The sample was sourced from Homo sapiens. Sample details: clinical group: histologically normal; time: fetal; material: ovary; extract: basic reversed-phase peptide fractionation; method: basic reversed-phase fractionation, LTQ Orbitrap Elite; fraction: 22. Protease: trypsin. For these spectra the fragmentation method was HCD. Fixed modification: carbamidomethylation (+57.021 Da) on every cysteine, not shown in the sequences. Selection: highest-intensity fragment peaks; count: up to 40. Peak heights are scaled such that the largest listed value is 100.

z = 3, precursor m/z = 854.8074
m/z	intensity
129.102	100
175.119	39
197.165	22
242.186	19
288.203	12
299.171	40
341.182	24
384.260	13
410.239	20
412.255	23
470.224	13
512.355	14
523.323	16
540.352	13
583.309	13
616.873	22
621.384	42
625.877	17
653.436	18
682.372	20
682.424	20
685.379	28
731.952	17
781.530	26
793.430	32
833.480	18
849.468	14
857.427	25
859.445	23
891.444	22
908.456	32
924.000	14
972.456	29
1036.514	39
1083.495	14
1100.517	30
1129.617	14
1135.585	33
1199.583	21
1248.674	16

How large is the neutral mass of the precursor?
With 1.00728 as the proton mass, (m/z − 1.00728) × 3 = 2561.400 Da.

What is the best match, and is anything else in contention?
KIANLLKPDKEIVQDGDHM(+15.99)IIR
Confidence: confident, 99%
Could also be: none found

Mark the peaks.
175.119 [y_1+], 242.186 [b_2+], 288.203 [y_2+], 299.171 [internal-IAN], 341.182 [internal-KPD], 384.260 [y_3-NH3+], 410.239 [b_4-NH3+], 412.255 [internal-IANL], 470.224 [internal-PDKE], 512.355 [a_5+], 523.323 [b_5-NH3+], 540.352 [b_5+], 583.309 [internal-PDKEI], 616.873 [b_11-H2O++], 621.384 [y_5-CH4SO+], 625.877 [b_11++], 653.436 [b_6+], 682.372 [internal-PDKEIV], 682.424 [b_12++], 685.379 [y_5+], 731.952 [b_13++], 781.530 [b_7+], 793.430 [y_7-CH4SO+], 833.480 [precursor-CH4SO+++], 857.427 [y_7+], 859.445 [y_15-CH4SO++], 891.444 [y_15++], 908.456 [y_8-CH4SO+], 972.456 [y_8+], 1036.514 [y_9-CH4SO+], 1083.495 [y_9-NH3+], 1100.517 [y_9+], 1135.585 [y_10-CH4SO+], 1199.583 [y_10+], 1248.674 [y_11-CH4SO+]

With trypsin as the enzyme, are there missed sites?
Yes, 2: after K1 and K10.